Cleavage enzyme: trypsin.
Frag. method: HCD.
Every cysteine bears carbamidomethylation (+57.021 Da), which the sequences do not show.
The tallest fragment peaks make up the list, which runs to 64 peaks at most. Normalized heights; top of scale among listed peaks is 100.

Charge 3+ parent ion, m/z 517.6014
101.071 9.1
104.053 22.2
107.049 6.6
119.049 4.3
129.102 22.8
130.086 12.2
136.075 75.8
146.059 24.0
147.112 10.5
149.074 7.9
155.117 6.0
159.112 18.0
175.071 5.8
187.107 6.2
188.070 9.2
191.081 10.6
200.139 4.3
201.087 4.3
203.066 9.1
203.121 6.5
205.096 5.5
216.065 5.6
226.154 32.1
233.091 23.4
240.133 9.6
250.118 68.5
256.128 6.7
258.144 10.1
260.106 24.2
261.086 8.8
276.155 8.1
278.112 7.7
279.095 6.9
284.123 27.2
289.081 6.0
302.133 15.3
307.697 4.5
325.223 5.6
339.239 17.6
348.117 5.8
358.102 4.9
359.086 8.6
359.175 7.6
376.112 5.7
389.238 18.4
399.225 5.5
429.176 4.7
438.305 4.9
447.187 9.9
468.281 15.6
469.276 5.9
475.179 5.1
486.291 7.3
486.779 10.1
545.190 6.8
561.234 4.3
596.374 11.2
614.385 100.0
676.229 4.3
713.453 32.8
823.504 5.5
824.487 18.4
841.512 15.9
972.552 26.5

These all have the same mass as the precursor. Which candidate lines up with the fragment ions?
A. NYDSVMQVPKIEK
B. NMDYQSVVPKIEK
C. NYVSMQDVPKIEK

NYDSVMQVPKIEK, labeled A. Looking at matched b and y ions, we get 10 for A, 6 for B and 7 for C.

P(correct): 99%
Peak identities:
  101.07 Q immonium
  104.05 M immonium
  129.10 y1-H2O+
  130.09 y1-NH3+
  136.08 Y immonium
  147.11 y1+
  159.11 int SV-CO
  175.07 int DS-CO
  187.11 int SV
  203.07 int DS
  226.15 int PK
  250.12 a2+
  258.14 y2-H2O+
  260.11 b2-H2O+
  261.09 b2-NH3+
  276.16 y2+
  278.11 b2+
  279.10 int YD
  284.12 int DSV-H2O
  302.13 int DSV
  307.70 y5++
  325.22 int VPK
  339.24 int PKI
  359.18 int VMQ
  376.11 b3-NH3+
  389.24 y3+
  438.31 int VPKI
  468.28 int PKIE
  486.78 y8++
  561.23 b5-H2O+
  596.37 y5-H2O+
  614.39 y5+
  713.45 y6+
  823.50 y7-H2O+
  824.49 y7-NH3+
  841.51 y7+
  972.55 y8+